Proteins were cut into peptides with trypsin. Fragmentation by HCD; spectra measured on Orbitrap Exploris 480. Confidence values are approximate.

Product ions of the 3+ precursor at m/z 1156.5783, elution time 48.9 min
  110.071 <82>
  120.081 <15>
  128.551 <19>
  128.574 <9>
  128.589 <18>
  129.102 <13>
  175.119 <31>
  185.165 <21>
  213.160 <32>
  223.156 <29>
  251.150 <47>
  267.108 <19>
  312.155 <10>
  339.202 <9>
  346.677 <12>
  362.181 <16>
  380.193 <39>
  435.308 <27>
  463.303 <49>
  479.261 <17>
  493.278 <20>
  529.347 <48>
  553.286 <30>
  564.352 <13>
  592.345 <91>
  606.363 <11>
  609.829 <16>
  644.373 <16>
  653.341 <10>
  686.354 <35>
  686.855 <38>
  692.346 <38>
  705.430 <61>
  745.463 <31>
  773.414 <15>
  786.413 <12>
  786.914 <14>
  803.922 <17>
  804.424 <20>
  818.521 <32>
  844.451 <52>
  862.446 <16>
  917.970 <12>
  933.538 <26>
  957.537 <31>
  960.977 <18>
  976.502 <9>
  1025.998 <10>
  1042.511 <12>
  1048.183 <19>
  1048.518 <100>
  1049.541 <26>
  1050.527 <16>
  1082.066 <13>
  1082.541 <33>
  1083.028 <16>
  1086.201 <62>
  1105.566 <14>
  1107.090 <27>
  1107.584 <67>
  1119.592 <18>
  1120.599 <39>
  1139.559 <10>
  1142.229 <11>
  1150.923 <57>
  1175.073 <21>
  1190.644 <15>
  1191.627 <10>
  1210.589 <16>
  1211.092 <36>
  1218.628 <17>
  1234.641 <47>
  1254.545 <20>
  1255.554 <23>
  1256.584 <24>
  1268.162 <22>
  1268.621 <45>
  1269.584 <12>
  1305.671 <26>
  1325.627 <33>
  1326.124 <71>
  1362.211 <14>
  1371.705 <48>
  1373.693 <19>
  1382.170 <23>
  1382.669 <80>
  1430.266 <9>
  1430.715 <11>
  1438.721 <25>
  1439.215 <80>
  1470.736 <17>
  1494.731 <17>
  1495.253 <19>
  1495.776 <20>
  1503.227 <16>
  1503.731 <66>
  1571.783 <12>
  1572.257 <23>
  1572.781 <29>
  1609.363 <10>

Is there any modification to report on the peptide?
No, there is none to report.

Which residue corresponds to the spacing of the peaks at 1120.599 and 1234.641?
Delta = 114.042; match: asparagine (N) (residue mass 114.043).

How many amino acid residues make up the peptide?
Length: 30 residues.

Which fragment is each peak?
imm. H	110.071
imm. F	120.081
y1	175.119
a2	185.165
b2	213.160
internal LHE-H2O	362.181
internal LHE	380.193
a4	435.308
b4	463.303
internal ILHE	493.278
y4	529.347
a5	564.352
b5	592.345
y5	644.373
b12++	653.341
y11++	686.354
y11++ isotope	686.855
b6	705.430
y6	773.414
y13++	786.413
y13++ isotope	786.914
b7	818.521
y7	844.451
b8	933.538
y8	957.537
y16++	960.977
y9	1120.599
y19++	1139.559
y20++	1175.073
b11	1190.644
y21++	1210.589
y21++ isotope	1211.092
y10	1234.641
b12	1305.671
y23++	1325.627
y23++ isotope	1326.124
y11	1371.705
y24++	1382.170
y26++	1503.227

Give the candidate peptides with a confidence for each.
{"VILHELLDDAADLESFDTVHNYIAEDQIIR": 0.90}